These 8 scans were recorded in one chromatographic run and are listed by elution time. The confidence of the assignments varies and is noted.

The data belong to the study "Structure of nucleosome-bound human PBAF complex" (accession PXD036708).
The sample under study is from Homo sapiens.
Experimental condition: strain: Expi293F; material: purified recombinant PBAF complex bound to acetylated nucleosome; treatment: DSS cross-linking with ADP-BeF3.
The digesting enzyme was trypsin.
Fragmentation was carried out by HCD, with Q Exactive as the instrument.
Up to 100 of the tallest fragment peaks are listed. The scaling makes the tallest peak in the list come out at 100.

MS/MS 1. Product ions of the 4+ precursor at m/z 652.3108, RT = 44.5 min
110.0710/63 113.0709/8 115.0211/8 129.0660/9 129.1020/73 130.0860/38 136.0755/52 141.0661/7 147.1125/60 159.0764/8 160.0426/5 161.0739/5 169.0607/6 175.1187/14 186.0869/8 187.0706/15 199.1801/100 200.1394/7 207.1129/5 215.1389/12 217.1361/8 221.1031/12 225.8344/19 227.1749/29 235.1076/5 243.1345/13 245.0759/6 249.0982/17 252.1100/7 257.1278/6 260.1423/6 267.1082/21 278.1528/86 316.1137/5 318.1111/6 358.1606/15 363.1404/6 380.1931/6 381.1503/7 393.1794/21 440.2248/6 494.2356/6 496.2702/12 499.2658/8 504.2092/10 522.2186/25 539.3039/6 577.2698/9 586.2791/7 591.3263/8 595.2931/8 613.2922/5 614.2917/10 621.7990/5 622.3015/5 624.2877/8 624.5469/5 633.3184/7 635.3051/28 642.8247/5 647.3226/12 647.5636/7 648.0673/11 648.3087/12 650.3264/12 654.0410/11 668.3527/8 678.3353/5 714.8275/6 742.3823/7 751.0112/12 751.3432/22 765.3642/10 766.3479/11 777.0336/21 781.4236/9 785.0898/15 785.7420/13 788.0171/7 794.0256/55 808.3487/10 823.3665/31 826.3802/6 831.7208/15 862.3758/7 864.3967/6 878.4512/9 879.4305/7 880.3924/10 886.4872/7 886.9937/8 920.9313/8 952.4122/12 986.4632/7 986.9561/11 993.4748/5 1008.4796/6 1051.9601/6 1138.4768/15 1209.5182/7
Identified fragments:
m/z 147.11: y1
m/z 278.15: y2
m/z 393.18: y3
m/z 522.22: y4
m/z 635.31: y5
m/z 766.35: y6
m/z 823.37: y7
m/z 952.41: y8
m/z 1138.48: y10
m/z 1209.52: y11
m/z 808.35: y14++
m/z 751.01: y19+++
m/z 794.03: y20+++
m/z 831.72: y21+++
m/z 227.17: b2
m/z 496.27: b8++
m/z 595.29: b15+++
m/z 920.93: b16++
m/z 614.29: b16+++
m/z 986.46: b17++
m/z 777.03: b20+++
m/z 129.10: y1-H2O
m/z 130.09: y1-NH3
m/z 260.14: y2-H2O
m/z 504.21: y4-H2O
m/z 199.18: a2
m/z 129.07: internal AG
m/z 159.08: internal GE-CO
m/z 169.06: internal GE-H2O
m/z 187.07: internal GE
m/z 207.11: internal YA-CO
m/z 215.14: internal IE-CO
m/z 235.11: internal YA
m/z 243.13: internal IE
m/z 245.08: internal ED
m/z 249.10: internal EH-H2O
m/z 252.11: internal HN
m/z 267.11: internal EH
m/z 316.11: internal GEE
m/z 318.11: internal EGM
m/z 358.16: internal IED
m/z 363.14: internal EHN-H2O
m/z 380.19: internal IEH
m/z 381.15: internal EHN
m/z 494.24: internal IEHN
m/z 110.07: imm(H)
m/z 136.08: imm(Y)
m/z 751.34: y19+++ iso1
m/z 986.96: b17++ iso1
Best match: IIEHNIRN[+0.9840]DKYAGEEGMIEDMK
Probability: 65%
Runners-up: IIEHN[+0.9840]IRNDKYAGEEGMIEDMK (30%)
These differ only in where the modification sits.
Protein: Protein polybromo-1 (PBRM1, Q86U86)
Species: Homo sapiens

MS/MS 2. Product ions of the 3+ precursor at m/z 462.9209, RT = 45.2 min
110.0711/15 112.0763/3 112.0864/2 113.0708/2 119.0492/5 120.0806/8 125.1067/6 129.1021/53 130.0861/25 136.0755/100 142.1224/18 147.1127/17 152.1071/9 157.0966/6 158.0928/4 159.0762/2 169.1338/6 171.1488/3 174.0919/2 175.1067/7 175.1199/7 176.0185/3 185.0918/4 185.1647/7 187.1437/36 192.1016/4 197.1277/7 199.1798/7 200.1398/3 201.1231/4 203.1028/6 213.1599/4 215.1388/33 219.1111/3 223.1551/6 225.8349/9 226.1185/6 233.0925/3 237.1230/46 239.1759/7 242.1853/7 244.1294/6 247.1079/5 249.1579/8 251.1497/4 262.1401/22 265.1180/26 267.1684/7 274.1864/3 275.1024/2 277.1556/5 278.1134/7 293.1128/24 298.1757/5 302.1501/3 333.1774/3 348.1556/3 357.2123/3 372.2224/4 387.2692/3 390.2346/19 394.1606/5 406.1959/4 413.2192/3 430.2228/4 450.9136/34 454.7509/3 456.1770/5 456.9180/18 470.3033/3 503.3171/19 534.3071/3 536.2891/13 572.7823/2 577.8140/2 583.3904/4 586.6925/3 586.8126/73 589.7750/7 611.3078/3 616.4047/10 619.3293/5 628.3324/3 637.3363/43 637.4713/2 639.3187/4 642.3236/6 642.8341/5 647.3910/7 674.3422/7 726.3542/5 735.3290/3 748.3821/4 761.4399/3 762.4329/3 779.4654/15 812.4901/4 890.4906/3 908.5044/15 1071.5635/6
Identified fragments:
m/z 147.11: y1
m/z 262.14: y2
m/z 390.23: y3
m/z 503.32: y4
m/z 616.40: y5
m/z 779.47: y6
m/z 908.50: y7
m/z 1071.56: y8
m/z 536.29: y8++
m/z 586.81: y9++
m/z 637.34: y10++
m/z 215.14: b2
m/z 129.10: y1-H2O
m/z 130.09: y1-NH3
m/z 244.13: y2-H2O
m/z 372.22: y3-H2O
m/z 762.43: y6-NH3
m/z 890.49: y7-H2O
m/z 628.33: y10-H2O++
m/z 197.13: b2-H2O
m/z 298.18: b3-H2O
m/z 187.14: a2
m/z 456.92: parent-H2O+++
m/z 175.11: internal TT-CO
m/z 185.09: internal TT-H2O
m/z 203.10: internal TT
m/z 237.12: internal TY-CO
m/z 242.19: internal IK
m/z 247.11: internal TY-H2O
m/z 249.16: internal YI-CO
m/z 265.12: internal TY
m/z 275.10: internal YE-H2O
m/z 277.16: internal YI
m/z 293.11: internal YE
m/z 357.21: internal IKD
m/z 394.16: internal TYE
m/z 406.20: internal EYI
m/z 456.18: internal YEY
m/z 136.08: imm(Y)
Best match: LTTYEYIIKDK
Probability: 99%
PTMs: none
Specificity: one end was not made by the enzyme

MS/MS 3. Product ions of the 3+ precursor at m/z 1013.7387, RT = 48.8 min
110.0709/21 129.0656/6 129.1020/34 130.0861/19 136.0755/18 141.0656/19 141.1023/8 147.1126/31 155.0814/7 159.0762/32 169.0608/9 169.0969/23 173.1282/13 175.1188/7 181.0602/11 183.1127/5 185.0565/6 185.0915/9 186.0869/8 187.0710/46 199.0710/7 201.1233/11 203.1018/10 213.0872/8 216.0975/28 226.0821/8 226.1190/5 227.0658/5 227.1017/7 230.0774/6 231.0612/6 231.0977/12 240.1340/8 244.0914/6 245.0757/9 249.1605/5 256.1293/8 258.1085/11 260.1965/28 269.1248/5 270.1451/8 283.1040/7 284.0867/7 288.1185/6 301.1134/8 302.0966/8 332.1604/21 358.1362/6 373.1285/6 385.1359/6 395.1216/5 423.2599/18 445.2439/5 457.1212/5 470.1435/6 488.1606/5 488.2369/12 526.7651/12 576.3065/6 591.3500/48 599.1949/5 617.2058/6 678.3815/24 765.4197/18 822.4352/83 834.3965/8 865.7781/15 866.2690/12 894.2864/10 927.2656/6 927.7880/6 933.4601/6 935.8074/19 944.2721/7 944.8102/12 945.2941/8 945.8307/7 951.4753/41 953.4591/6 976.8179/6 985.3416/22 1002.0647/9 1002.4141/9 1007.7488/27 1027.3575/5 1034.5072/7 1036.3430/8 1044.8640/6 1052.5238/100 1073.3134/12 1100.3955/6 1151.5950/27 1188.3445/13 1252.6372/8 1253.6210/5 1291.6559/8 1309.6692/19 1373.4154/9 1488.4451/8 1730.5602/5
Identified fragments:
m/z 147.11: y1
m/z 260.20: y2
m/z 423.26: y3
m/z 591.35: y5
m/z 678.38: y6
m/z 765.42: y7
m/z 822.44: y8
m/z 951.48: y9
m/z 1052.52: y10
m/z 526.77: y10++
m/z 1151.60: y11
m/z 576.31: y11++
m/z 1252.64: y12
m/z 1309.67: y13
m/z 187.07: b2
m/z 258.11: b3
m/z 488.16: b5
m/z 617.21: b6
m/z 944.27: b9
m/z 1073.31: b10
m/z 1188.34: b11
m/z 1373.42: b13
m/z 1488.45: b14
m/z 1730.56: b16
m/z 129.10: y1-H2O
m/z 130.09: y1-NH3
m/z 933.46: y9-H2O
m/z 1034.51: y10-H2O
m/z 1291.66: y13-H2O
m/z 169.06: b2-H2O
m/z 599.19: b6-H2O
m/z 159.08: a2
m/z 1007.75: parent-H2O+++
m/z 141.10: internal PA-CO
m/z 169.10: internal PA
m/z 173.13: internal TV-CO
m/z 183.11: internal TV-H2O
m/z 185.09: internal SP
m/z 186.09: internal GQ
m/z 199.07: internal ED[-18.0106]-CO
m/z 201.12: internal TV
m/z 203.10: internal TE-CO
m/z 213.09: internal TE-H2O
m/z 216.10: internal QD-CO
m/z 227.07: internal ED[-18.0106]
m/z 230.08: internal DN
m/z 231.06: internal DD
m/z 231.10: internal TE
m/z 244.09: internal QD
m/z 245.08: internal DE
m/z 256.13: internal SPA
m/z 288.12: internal TEG
m/z 301.11: internal DGQ
m/z 302.10: internal ADD
m/z 332.16: internal PAY
m/z 358.14: internal QDN
m/z 445.24: internal PAYL
m/z 457.12: internal DDED[-18.0106]
m/z 136.08: imm(Y)
Best match: GEADDED[-18.0106]DDEDGQDNQGTVTEGSSPAYLK
Probability: 25%
Runners-up: GEADDEDD[-18.0106]DEDGQDNQGTVTEGSSPAYLK (25%); GEADDEDDD[-18.0106]EDGQDNQGTVTEGSSPAYLK (25%); GEADDEDDDED[-18.0106]GQDNQGTVTEGSSPAYLK (5%)
These differ only in where the modification sits.

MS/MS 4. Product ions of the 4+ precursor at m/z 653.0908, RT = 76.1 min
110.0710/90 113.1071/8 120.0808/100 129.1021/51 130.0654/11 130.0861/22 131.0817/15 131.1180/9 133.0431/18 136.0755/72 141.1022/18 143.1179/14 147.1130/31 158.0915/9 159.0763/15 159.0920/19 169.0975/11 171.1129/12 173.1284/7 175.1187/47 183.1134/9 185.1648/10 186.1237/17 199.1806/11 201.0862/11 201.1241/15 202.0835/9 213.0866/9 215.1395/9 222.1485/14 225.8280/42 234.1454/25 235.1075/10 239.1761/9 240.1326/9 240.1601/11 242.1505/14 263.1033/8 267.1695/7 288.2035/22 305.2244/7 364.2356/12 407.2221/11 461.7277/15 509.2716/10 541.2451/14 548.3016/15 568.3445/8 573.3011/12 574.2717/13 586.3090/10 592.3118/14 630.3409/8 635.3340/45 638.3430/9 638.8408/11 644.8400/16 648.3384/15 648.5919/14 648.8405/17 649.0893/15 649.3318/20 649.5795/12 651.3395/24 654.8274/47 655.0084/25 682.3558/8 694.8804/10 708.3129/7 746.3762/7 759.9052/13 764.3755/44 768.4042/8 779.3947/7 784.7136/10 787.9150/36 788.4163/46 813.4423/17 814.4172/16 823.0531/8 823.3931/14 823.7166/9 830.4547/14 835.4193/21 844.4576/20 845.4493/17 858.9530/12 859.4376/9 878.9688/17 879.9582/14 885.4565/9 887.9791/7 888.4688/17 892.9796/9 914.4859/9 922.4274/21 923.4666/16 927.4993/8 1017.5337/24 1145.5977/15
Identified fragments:
m/z 147.11: y1
m/z 234.15: y2
m/z 548.30: y5
m/z 635.33: y6
m/z 764.38: y7
m/z 835.42: y8
m/z 461.73: y9++
m/z 364.24: b3
m/z 651.34: b6
m/z 814.42: b7
m/z 927.50: b8
m/z 638.34: b10++
m/z 694.88: b11++
m/z 787.92: b13++
m/z 844.46: b14++
m/z 887.98: b15++
m/z 592.31: b15+++
m/z 129.10: y1-H2O
m/z 130.09: y1-NH3
m/z 746.38: y7-H2O
m/z 1017.53: y10-H2O
m/z 509.27: y10-H2O++
m/z 779.39: b13-NH3++
m/z 878.97: b15-H2O++
m/z 914.49: b16-H2O++
m/z 199.18: a2
m/z 648.59: parent-H2O++++
m/z 648.84: parent-NH3++++
m/z 110.07: imm(H)
m/z 136.08: imm(Y)
m/z 638.84: b10++ iso1
m/z 649.09: parent-NH3++++ iso1
m/z 788.42: b13++ iso1
Best match: LLHSEAYLK[+57.0215]YIEGLSAESNSISK
Probability: 70%

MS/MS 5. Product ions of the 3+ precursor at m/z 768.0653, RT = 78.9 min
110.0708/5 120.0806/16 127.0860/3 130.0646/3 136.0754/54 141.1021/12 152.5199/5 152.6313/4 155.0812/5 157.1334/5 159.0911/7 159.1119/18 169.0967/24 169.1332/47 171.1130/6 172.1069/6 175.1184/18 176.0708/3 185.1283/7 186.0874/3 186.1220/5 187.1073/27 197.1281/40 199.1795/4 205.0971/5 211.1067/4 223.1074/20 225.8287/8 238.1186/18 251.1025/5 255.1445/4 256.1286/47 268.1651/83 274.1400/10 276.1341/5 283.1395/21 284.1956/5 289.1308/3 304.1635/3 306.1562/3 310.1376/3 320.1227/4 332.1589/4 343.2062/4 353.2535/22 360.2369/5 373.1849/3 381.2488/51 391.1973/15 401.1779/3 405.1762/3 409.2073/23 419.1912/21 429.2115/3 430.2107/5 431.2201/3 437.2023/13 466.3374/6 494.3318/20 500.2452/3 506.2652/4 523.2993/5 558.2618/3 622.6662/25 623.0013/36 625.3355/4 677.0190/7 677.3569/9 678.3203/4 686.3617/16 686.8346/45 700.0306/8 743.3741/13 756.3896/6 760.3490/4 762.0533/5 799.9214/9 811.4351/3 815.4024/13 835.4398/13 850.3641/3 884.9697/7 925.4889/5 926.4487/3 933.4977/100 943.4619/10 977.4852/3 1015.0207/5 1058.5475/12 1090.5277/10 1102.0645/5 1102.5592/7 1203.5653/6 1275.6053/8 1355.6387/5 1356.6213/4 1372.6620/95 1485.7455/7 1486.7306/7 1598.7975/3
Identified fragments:
m/z 175.12: y1
m/z 360.24: y2
m/z 523.30: y3
m/z 686.36: y4
m/z 815.40: y5
m/z 943.46: y6
m/z 1090.53: y7
m/z 1275.61: y9
m/z 1372.66: y10
m/z 686.83: y10++
m/z 1485.75: y11
m/z 743.37: y11++
m/z 799.92: y12++
m/z 835.44: y13++
m/z 884.97: y14++
m/z 933.50: y15++
m/z 1015.02: y16++
m/z 677.02: y16+++
m/z 1058.55: y17++
m/z 1102.06: y18++
m/z 187.11: b2
m/z 274.14: b3
m/z 437.20: b4
m/z 343.21: y2-NH3
m/z 172.11: y2-NH3++
m/z 506.27: y3-NH3
m/z 1355.64: y10-NH3
m/z 678.32: y10-NH3++
m/z 169.10: b2-H2O
m/z 256.13: b3-H2O
m/z 419.19: b4-H2O
m/z 159.11: a2
m/z 409.21: a4
m/z 762.05: parent-H2O+++
m/z 127.09: internal PG-CO
m/z 155.08: internal PG
m/z 157.13: internal AL-CO
m/z 169.13: internal PV-CO
m/z 171.11: internal VA
m/z 185.13: internal AL
m/z 186.09: internal GQ
m/z 197.13: internal PV
m/z 223.11: internal SY-CO
m/z 251.10: internal SY
m/z 268.17: internal PVA
m/z 276.13: internal QF
m/z 283.14: internal PGQ
m/z 284.20: internal VAL
m/z 381.25: internal PVAL
m/z 405.18: internal FQE
m/z 430.21: internal PGQF
m/z 494.33: internal PVALI
m/z 558.26: internal PGQFQ
m/z 120.08: imm(F)
m/z 136.08: imm(Y)
m/z 677.36: y16+++ iso1
m/z 1102.56: y18++ iso1
Best match: VSSYPVALIPGQFQEYYK[+57.0215]R
Probability: 90%
PTMs: carbamidomethylation on K18
Protein: PHD finger protein 10 (PHF10, Q8WUB8)
Species: Homo sapiens

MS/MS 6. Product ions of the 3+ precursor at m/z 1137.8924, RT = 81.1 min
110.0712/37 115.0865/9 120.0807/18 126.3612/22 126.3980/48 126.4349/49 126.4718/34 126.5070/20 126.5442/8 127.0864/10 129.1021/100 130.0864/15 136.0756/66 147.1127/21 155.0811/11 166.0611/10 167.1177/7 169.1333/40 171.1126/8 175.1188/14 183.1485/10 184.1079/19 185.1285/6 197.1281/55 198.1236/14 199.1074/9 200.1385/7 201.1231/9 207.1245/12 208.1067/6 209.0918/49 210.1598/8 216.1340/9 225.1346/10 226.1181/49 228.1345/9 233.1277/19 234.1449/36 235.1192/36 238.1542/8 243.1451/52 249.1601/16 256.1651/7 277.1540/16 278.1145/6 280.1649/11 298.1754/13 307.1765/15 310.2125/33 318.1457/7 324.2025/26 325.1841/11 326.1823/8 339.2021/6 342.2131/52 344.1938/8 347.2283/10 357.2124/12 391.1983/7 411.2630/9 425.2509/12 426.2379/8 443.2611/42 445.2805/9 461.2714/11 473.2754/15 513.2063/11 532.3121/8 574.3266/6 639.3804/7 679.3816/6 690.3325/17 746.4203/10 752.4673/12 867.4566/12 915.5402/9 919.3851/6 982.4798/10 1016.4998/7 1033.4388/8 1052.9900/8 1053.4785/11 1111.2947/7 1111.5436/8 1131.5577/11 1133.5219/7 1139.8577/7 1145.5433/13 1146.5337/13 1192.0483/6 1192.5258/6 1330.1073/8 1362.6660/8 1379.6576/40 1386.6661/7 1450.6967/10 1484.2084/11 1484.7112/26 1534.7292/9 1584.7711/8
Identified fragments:
m/z 147.11: y1
m/z 234.14: y2
m/z 347.23: y3
m/z 461.27: y4
m/z 532.31: y5
m/z 679.38: y6
m/z 867.46: y8
m/z 982.48: y9
m/z 1145.54: y10
m/z 1379.66: y12
m/z 690.33: y12++
m/z 1450.70: y13
m/z 1052.99: y19++
m/z 1192.05: y21++
m/z 1330.11: y23++
m/z 1386.67: y24++
m/z 1484.71: y26++
m/z 1584.77: y28++
m/z 243.15: b2
m/z 342.21: b3
m/z 443.26: b4
m/z 639.38: b6
m/z 752.47: b7
m/z 915.54: b8
m/z 1016.50: b18++
m/z 129.10: y1-H2O
m/z 130.09: y1-NH3
m/z 216.13: y2-H2O
m/z 225.13: b2-H2O
m/z 226.12: b2-NH3
m/z 324.20: b3-H2O
m/z 325.18: b3-NH3
m/z 425.25: b4-H2O
m/z 426.24: b4-NH3
m/z 1131.56: parent-H2O+++
m/z 127.09: internal GP-CO
m/z 155.08: internal GP
m/z 169.13: internal PV-CO
m/z 171.11: internal TP-CO
m/z 197.13: internal PV
m/z 199.11: internal TP
m/z 200.14: internal NI-CO
m/z 201.12: internal VT
m/z 207.12: internal PH-CO
m/z 228.13: internal NI
m/z 235.12: internal PH
m/z 249.16: internal LY-CO
m/z 277.15: internal LY
m/z 280.16: internal VTP-H2O
m/z 298.18: internal VTP
m/z 310.21: internal PVL
m/z 318.15: internal YGP
m/z 411.26: internal TPVL
m/z 473.28: internal PVLY
m/z 513.21: internal PHYD
m/z 110.07: imm(H)
m/z 120.08: imm(F)
m/z 136.08: imm(Y)
Best match: NKVTPVLYLN[+0.9840]YGPYSSYAPHYDSTFANISK isolated at M+1
Probability: 70%
Runners-up: NKVTPVLYLNYGPYSSYAPHYDSTFANISK isolated at M+2 (15%)
Deamidation and a 13C precursor both add about 1 Da.
Protein: Bromodomain-containing protein 7 (BRD7, Q9NPI1)
Species: Homo sapiens

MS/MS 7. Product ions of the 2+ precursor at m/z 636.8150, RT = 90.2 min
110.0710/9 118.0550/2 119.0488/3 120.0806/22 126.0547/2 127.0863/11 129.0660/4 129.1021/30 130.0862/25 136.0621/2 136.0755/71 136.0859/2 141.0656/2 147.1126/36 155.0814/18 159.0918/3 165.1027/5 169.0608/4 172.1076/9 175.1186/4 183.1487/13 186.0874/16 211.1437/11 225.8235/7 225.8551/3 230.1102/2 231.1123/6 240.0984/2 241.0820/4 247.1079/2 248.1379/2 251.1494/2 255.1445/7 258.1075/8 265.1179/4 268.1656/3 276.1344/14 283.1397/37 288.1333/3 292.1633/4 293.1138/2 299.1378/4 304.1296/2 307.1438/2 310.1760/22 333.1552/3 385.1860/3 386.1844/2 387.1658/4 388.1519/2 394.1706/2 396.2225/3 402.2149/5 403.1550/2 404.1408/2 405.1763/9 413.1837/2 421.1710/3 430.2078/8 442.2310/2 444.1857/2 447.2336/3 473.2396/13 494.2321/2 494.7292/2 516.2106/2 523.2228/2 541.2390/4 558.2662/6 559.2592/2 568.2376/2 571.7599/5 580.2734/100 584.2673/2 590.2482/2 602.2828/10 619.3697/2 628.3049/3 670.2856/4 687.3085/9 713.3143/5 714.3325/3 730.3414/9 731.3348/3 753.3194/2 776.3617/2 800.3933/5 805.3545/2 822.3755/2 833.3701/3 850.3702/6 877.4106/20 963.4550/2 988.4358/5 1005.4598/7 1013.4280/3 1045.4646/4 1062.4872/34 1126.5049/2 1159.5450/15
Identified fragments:
m/z 147.11: y1
m/z 310.18: y2
m/z 473.24: y3
m/z 602.28: y4
m/z 730.34: y5
m/z 877.41: y6
m/z 1005.46: y7
m/z 1062.49: y8
m/z 1159.55: y9
m/z 580.27: y9++
m/z 211.14: b2
m/z 268.17: b3
m/z 396.22: b4
m/z 800.39: b7
m/z 963.46: b8
m/z 129.10: y1-H2O
m/z 130.09: y1-NH3
m/z 292.16: y2-H2O
m/z 584.27: y4-H2O
m/z 713.31: y5-NH3
m/z 988.44: y7-NH3
m/z 494.23: y7-H2O++
m/z 1045.46: y8-NH3
m/z 571.76: y9-NH3++
m/z 183.15: a2
m/z 628.30: parent-NH3++
m/z 127.09: internal PG-CO
m/z 155.08: internal PG
m/z 186.09: internal GQ
m/z 240.10: internal QE-H2O
m/z 248.14: internal QF-CO
m/z 258.11: internal QE
m/z 265.12: internal EY-CO
m/z 276.13: internal QF
m/z 283.14: internal PGQ
m/z 293.11: internal EY
m/z 333.16: internal GQF
m/z 387.17: internal FQE-H2O
m/z 405.18: internal FQE
m/z 421.17: internal QEY
m/z 430.21: internal PGQF
m/z 558.27: internal PGQFQ
m/z 568.24: internal FQEY
m/z 687.31: internal PGQFQE
m/z 120.08: imm(F)
m/z 136.08: imm(Y)
m/z 494.73: y7-H2O++ iso1
Best match: IPGQFQEYYK
Probability: 99%
PTMs: none
Protein: PHD finger protein 10 (PHF10, Q8WUB8)
Species: Homo sapiens
Specificity: one end was not made by the enzyme

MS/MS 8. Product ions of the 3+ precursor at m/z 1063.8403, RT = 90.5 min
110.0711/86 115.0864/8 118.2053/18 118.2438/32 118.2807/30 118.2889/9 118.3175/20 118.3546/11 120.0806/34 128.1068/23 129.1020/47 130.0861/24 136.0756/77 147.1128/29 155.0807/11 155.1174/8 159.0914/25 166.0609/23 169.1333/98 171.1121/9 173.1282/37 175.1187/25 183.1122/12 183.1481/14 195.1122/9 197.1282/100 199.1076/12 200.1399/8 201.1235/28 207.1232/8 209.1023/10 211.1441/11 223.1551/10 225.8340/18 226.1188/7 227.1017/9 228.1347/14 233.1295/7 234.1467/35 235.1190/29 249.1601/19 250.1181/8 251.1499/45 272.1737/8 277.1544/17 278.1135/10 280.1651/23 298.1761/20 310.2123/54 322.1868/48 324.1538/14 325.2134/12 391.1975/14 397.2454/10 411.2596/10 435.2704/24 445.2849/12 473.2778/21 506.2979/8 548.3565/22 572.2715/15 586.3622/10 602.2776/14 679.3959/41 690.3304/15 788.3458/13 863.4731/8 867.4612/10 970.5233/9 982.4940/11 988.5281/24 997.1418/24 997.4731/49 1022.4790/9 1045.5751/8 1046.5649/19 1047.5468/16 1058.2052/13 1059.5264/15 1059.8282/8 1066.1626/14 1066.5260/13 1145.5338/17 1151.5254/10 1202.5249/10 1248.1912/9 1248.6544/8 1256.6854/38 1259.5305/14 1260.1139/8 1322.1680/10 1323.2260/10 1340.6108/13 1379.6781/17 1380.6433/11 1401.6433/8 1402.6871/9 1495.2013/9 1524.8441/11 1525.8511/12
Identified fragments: nothing assigned
Best match: unidentified